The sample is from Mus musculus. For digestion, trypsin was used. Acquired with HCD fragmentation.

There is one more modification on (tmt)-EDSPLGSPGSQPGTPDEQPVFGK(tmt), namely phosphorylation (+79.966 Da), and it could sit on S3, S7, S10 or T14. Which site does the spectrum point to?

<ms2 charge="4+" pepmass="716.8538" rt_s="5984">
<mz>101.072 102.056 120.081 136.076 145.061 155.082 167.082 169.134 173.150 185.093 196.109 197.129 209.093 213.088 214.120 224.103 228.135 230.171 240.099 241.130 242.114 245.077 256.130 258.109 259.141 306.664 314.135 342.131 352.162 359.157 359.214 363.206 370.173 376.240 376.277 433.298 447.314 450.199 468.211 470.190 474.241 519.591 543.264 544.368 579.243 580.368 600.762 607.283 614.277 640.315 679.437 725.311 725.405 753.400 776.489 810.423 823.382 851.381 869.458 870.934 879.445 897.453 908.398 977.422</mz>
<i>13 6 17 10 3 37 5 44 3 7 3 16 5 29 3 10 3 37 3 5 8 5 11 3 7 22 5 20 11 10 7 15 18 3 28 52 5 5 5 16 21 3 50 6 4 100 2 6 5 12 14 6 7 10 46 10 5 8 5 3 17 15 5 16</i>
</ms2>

Modification at S3 explains b5 at 851.381 and b6 at 908.398; modification at S7 does not. The site that agrees with b5 at 851.381 and b6 at 908.398 is S3 and not S10. The assignment to S3 agrees with b5 at 851.381 and b6 at 908.398, while the assignment to T14 does not. Site = S3; peptide = (tmt)-EDS(ph)PLGSPGSQPGTPDEQPVFGK(tmt).

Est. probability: 0.99
Fragment ions:
| m/z | ion |
|---|---|
| 580.368 | y3 |
| 433.298 | y2 |
| 543.264 | b3-98 |
| 776.489 | y5 |
| 169.134 | internal PV-28 |
| 155.082 | internal PG |
| 230.171 | tag ion |
| 213.088 | internal PD |
| 376.277 | y1 |
| 474.241 | b2 |
| 342.131 | internal PDE |
| 370.173 | internal PGSQ |
| 120.081 | immonium F |
| 977.422 | b7-18 |
| 197.129 | internal PV |
| 470.190 | internal PDEQ |
| 897.453 | b7-98 |
| 679.437 | y4 |
| 101.072 | immonium Q |
| 640.315 | b4-98 |
| 256.130 | internal PGT |
| 810.423 | b6-98 |
| 224.103 | internal GSP-18 |
| 753.400 | b5-98 |
| 851.381 | b5 |
| 242.114 | internal GSP |
| 185.093 | internal SP |
| 359.214 | b1 |
| 102.056 | immonium E |
| 823.382 | a5 |
| 908.398 | b6 |
| 167.082 | internal SP-18 |
| 468.211 | internal PGTPD |
| 245.077 | internal DE |
| 314.135 | internal TPD |
| 258.109 | internal EQ |
| 145.061 | internal GS |
| 240.099 | internal EQ-18 |